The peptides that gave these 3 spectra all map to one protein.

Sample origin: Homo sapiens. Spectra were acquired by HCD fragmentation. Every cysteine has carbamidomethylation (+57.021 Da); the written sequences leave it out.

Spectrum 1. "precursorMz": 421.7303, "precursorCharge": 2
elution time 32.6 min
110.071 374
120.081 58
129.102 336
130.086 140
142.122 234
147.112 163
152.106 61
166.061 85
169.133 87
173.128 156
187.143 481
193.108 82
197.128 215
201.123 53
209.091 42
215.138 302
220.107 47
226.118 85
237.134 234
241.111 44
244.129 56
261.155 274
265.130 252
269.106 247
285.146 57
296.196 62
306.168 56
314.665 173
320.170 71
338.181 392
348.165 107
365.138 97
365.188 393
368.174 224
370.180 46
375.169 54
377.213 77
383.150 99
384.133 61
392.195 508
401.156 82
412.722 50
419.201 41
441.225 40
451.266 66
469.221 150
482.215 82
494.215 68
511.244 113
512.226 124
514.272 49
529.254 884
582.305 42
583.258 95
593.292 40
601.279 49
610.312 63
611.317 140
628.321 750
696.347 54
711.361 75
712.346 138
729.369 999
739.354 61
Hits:
- ITVHMNK, secure
Peaks accounted for: 110.071: Imm-H, 129.102: y1-H2O+, 130.086: y1-NH3+, 147.112: y1+, 173.128: internal TV-CO, 187.143: a2+, 197.128: b2-H2O+, 201.123: internal TV, 215.138: b2+, 237.134: internal VH, 241.111: internal HM-CO, 244.129: y2-NH3+, 261.155: y2+, 265.130: y4++, 269.106: internal HM, 296.196: b3-H2O+, 314.665: y5++, 320.170: internal TVH-H2O, 338.181: internal TVH, 365.188: y6++, 368.174: internal VHM, 375.169: y3-NH3+, 383.150: internal HMN, 392.195: y3+, 412.722: precursor-H2O++, 451.266: b4+, 469.221: internal TVHM, 482.215: internal VHMN, 511.244: y4-H2O+, 512.226: y4-NH3+, 529.254: y4+, 582.305: b5+, 628.321: y5+, 696.347: b6+, 711.361: y6-H2O+, 712.346: y6-NH3+, 729.369: y6+

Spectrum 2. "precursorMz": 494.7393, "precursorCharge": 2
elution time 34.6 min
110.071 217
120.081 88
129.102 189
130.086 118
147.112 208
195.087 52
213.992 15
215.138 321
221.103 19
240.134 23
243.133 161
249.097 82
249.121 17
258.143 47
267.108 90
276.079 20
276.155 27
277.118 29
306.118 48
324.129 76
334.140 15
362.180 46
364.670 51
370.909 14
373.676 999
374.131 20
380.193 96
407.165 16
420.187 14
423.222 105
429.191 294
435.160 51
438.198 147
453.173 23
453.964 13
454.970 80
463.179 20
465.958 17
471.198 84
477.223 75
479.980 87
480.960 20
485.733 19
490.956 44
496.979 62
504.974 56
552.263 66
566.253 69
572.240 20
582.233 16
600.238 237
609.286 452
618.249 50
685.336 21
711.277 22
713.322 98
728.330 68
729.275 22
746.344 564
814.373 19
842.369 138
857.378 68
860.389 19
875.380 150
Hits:
- IEHGEFEK, secure
Peaks accounted for: 110.071: Imm-H, 120.081: Imm-F, 129.102: y1-H2O+, 130.086: y1-NH3+, 147.112: y1+, 195.087: internal HG, 215.138: a2+, 243.133: b2+, 249.097: internal EH-H2O, 249.121: internal EF-CO, 258.143: y2-H2O+, 267.108: internal EH, 276.155: y2+, 277.118: internal EF, 306.118: internal EHG-H2O, 324.129: internal EHG, 334.140: internal GEF, 362.180: b3-H2O+, 364.670: y6-H2O++, 373.676: y6++, 380.193: b3+, 423.222: y3+, 429.191: y7-H2O++, 438.198: y7++, 453.173: internal EHGE, 463.179: internal GEFE, 471.198: internal HGEF, 485.733: precursor-H2O++, 552.263: y4+, 566.253: b5+, 609.286: y5+, 713.322: b6+, 728.330: y6-H2O+, 746.344: y6+, 814.373: a7+, 842.369: b7+, 857.378: y7-H2O+, 875.380: y7+

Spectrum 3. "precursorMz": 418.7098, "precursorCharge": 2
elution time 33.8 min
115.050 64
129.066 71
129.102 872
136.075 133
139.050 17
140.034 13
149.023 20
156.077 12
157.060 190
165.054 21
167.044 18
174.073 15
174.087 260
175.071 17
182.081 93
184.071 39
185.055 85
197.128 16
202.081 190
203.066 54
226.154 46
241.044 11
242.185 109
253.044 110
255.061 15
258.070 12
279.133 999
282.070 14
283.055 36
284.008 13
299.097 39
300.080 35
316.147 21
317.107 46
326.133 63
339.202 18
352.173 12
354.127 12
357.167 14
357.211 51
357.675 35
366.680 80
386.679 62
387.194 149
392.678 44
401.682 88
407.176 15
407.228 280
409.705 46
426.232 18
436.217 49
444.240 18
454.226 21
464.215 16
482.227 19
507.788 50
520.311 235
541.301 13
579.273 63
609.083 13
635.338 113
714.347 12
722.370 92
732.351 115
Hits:
- NSDLKPY, secure
Peaks accounted for: 136.075: Imm-Y, 174.087: a2+, 175.071: internal SD-CO, 182.081: y1+, 184.071: b2-H2O+, 185.055: b2-NH3+, 202.081: b2+, 203.066: internal SD, 226.154: internal KP, 242.185: internal LK, 279.133: y2+, 299.097: b3-H2O+, 300.080: b3-NH3+, 316.147: internal SDL, 317.107: b3+, 357.211: internal DLK, 407.228: y3+, 409.705: precursor-H2O++, 520.311: y4+, 635.338: y5+, 722.370: y6+

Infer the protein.
Protein PALS1 (PALS1, Q8N3R9).

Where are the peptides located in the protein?
ITVHMNK (169-175), IEHGEFEK (546-553), NSDLKPY (587-593).

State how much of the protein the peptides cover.
3% coverage, from 22 of 675 residues.